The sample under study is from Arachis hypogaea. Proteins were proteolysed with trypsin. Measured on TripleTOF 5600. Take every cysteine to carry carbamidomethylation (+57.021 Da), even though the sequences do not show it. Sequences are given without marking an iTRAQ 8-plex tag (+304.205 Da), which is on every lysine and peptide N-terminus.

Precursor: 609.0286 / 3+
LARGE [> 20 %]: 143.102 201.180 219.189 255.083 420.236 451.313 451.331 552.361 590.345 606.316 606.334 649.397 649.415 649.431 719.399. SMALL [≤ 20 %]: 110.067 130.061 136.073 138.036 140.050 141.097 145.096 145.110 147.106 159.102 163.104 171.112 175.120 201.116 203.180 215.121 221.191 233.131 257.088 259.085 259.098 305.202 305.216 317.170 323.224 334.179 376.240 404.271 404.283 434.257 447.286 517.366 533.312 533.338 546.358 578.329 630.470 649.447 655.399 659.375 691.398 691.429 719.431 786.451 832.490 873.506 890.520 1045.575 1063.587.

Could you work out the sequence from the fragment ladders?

A precursor at m/z 609.0286 with charge 3+ means a neutral mass of 1824.064 Da.

y ladder (C-terminus first), start = water + proton (19.018):
y1 451.313: +432.295 = K(+304.21)
y2 552.361: +101.048 = T
y3 649.415: +97.054 = P
Last y ion to whole peptide (MH+): 1175.66 = a stretch of undetermined residues

The b series goes from the N-terminus, and its starting value is a proton (1.007):
b1 420.236: +419.229 = D with the terminal +304.21
b2 606.316: +186.080 = W
b3 719.399: +113.083 = L/I
b4 832.490: +113.091 = L/I

From b 832.490, y 649.415 and the neutral mass: 344.17 = a stretch of undetermined residues

These singly charged ions give only part of the sequence: DWLL(344.17 Da)PTK. Any L could be I.

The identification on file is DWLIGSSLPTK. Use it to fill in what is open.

344.17: GSSL, 344.170 by calculation
The peptide's calculated mass is 1824.061 Da.

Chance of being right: 99%
Labelled peaks:
- 420.236: b1
- 719.399: b3
- 649.415: y3
- 451.313: y1
- 606.316: b2
- 552.361: y2
- 832.490: b4
- 691.398: a3
- 578.329: a2